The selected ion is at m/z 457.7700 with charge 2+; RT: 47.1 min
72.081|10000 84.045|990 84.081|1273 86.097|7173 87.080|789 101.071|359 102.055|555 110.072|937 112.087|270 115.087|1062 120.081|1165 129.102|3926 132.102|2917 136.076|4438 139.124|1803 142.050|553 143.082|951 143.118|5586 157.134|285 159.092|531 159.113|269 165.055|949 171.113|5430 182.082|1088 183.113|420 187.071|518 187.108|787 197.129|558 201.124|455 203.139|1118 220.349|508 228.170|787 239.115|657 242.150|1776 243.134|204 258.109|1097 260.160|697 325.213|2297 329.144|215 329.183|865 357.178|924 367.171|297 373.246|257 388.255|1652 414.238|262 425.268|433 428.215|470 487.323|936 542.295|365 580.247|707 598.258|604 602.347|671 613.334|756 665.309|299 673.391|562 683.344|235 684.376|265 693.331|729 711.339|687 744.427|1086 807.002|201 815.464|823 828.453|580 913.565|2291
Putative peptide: VAAADVKQL (prob. 0.99)
Modified residues: none | Molecular formula: C40H71N11O13 | Calculated mass: 913.5233 Da | Precursor error: +2.4 ppm | Backbone bonds with an ion: 8 of 8 | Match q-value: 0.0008 | Order taken from the database: none
Peak annotations:
72.081|10000 [imm V] 84.045|990 [imm Q-NH3] 84.081|1273 [imm K-NH3] 86.097|7173 [imm L/I] 87.080|789 [?] 101.071|359 [imm Q] 102.055|555 [?] 110.072|937 [?] 112.087|270 [?] 115.087|1062 [int(AA-CO)] 120.081|1165 [?] 129.102|3926 [?] 132.102|2917 [y1] 136.076|4438 [?] 139.124|1803 [?] 142.050|553 [?] 143.082|951 [int(AA)] 143.118|5586 [a2] 157.134|285 [?] 159.092|531 [?] 159.113|269 [?] 165.055|949 [?] 171.113|5430 [b2] 182.082|1088 [?] 183.113|420 [?] 187.071|518 [int(AD)] 187.108|787 [?] 197.129|558 [?] 201.124|455 [?] 203.139|1118 [?] 220.349|508 [?] 228.170|787 [int(VK)] 239.115|657 [?] 242.150|1776 [b3] 243.134|204 [y2-NH3] 258.109|1097 [int(AAD)] 260.160|697 [y2] 325.213|2297 [?] 329.144|215 [int(AAAD)] 329.183|865 [?] 357.178|924 [int(AADV)] 367.171|297 [?] 373.246|257 [?] 388.255|1652 [y3] 414.238|262 [int(ADVK)] 425.268|433 [?] 428.215|470 [b5] 487.323|936 [y4] 542.295|365 [?] 580.247|707 [?] 598.258|604 [?] 602.347|671 [y5] 613.334|756 [?] 665.309|299 [?] 673.391|562 [y6] 683.344|235 [?] 684.376|265 [?] 693.331|729 [?] 711.339|687 [?] 744.427|1086 [y7] 807.002|201 [?] 815.464|823 [y8] 828.453|580 [?] 913.565|2291 [?]

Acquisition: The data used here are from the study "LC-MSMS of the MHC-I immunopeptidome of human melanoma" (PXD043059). The sample under study is from Homo sapiens. Sample conditions: extract: MHC class I immunoprecipitated peptides. Note that the peptides were measured with no protease digestion. The instrument used was orbitrap.